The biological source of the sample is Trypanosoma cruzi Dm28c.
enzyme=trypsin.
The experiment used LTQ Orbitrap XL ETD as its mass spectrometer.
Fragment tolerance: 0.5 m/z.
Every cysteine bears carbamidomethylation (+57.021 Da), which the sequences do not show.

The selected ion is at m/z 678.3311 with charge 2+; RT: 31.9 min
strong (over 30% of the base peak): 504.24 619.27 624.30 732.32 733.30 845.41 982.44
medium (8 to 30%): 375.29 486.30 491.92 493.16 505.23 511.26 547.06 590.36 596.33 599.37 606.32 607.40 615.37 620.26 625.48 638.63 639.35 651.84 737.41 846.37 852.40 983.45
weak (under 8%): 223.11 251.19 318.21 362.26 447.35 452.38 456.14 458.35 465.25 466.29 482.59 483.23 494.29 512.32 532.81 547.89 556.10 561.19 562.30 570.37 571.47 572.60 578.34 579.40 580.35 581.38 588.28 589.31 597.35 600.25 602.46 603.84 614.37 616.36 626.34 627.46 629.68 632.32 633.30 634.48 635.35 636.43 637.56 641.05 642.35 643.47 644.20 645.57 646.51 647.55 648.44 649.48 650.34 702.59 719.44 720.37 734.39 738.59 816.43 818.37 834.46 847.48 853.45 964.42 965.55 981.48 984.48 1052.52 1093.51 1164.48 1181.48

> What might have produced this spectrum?
#1 GTSQHILDEAER - almost certain

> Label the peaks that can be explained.
375.29 is y3, 483.23 is a5, 486.30 is y4-18, 491.92 is y8^2, 504.24 is y4, 505.23 is y4+i, 511.26 is b5, 512.32 is b5+i, 590.36 is y10-18^2, 596.33 is a6, 599.37 is y10^2, 606.32 is b6-18, 607.40 is b6-18+i, 619.27 is y5, 620.26 is y5+i, 624.30 is b6, 625.48 is b6+i, 719.44 is b7-18, 732.32 is y6, 733.30 is y6+i, 737.41 is b7, 738.59 is b7+i, 834.46 is b8-18, 845.41 is y7, 846.37 is y7+i, 852.40 is b8, 853.45 is b8+i, 981.48 is b9, 982.44 is y8, 983.45 is y8+i, 1052.52 is b10, 1093.51 is y9-17, 1164.48 is b11-17, 1181.48 is b11

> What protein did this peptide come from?
CCT-beta (TCDM_04540, V5BL37), residues 376 to 387.

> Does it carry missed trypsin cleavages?
Zero.